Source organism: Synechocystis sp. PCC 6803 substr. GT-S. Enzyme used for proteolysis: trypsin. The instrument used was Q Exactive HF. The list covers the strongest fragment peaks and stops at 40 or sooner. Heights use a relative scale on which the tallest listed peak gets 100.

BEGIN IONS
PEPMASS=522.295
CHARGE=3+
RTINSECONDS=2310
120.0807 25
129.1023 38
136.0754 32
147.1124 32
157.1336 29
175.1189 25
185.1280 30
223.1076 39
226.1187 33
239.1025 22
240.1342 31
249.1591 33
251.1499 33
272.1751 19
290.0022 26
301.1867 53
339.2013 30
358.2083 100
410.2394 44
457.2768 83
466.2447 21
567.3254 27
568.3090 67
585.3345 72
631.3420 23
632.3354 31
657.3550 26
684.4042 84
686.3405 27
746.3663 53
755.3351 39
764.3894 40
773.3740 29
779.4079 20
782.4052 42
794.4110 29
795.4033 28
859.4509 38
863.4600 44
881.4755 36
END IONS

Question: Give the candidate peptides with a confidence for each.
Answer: EKPQIGEVVQVGPGK (very strong)

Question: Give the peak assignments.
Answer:
129.1023	y(1)-H2O
147.1124	y(1)
226.1187	internal PQ
240.1342	b(2)-H2O
301.1867	y(3)
339.2013	internal PQI
358.2083	y(4)
457.2768	y(5)
568.3090	y(6)-NH3
585.3345	y(6)
684.4042	y(7)
764.3894	b(7)-H2O
782.4052	b(7)
863.4600	b(8)-H2O
881.4755	b(8)